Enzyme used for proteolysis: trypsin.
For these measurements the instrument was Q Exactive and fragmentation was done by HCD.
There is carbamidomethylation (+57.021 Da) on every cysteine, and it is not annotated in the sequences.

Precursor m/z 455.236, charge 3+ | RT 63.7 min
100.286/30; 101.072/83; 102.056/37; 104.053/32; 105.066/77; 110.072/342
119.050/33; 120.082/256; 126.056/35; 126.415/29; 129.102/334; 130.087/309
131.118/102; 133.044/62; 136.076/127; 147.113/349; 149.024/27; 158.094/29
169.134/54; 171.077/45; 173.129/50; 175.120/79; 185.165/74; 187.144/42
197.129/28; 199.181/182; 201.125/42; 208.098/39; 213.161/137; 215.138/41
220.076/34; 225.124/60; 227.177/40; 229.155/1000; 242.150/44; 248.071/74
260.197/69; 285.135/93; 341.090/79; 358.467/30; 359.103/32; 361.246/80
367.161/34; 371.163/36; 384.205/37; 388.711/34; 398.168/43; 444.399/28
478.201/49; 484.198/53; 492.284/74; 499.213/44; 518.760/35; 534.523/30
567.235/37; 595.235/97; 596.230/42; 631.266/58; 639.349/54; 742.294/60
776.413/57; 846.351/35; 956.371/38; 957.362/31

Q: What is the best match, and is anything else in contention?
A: IQSCVHFMTLK (prob. 99%)

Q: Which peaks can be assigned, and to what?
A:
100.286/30 ?; 101.072/83 imm. Q; 102.056/37 ?; 104.053/32 imm. M; 105.066/77 ?; 110.072/342 imm. H
119.050/33 ?; 120.082/256 imm. F; 126.056/35 ?; 126.415/29 ?; 129.102/334 y1-H2O; 130.087/309 y1-NH3
131.118/102 ?; 133.044/62 imm. C(cam); 136.076/127 ?; 147.113/349 y1; 149.024/27 ?; 158.094/29 ?
169.134/54 ?; 171.077/45 ?; 173.129/50 ?; 175.120/79 ?; 185.165/74 ?; 187.144/42 ?
197.129/28 ?; 199.181/182 ?; 201.125/42 ?; 208.098/39 ?; 213.161/137 ?; 215.138/41 ?
220.076/34 ?; 225.124/60 b2-NH3; 227.177/40 ?; 229.155/1000 ?; 242.150/44 b2; 248.071/74 ?
260.197/69 y2; 285.135/93 ?; 341.090/79 ?; 358.467/30 ?; 359.103/32 ?; 361.246/80 y3
367.161/34 ?; 371.163/36 ?; 384.205/37 int. VHF; 388.711/34 y6(2+); 398.168/43 ?; 444.399/28 ?
478.201/49 ?; 484.198/53 int. SCVH; 492.284/74 y4; 499.213/44 ?; 518.760/35 ?; 534.523/30 ?
567.235/37 ?; 595.235/97 ?; 596.230/42 ?; 631.266/58 ?; 639.349/54 y5; 742.294/60 ?
776.413/57 y6; 846.351/35 ?; 956.371/38 ?; 957.362/31 ?

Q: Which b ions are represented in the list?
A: b2.

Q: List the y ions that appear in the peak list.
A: y1, y2, y3, y4, y5 and y6.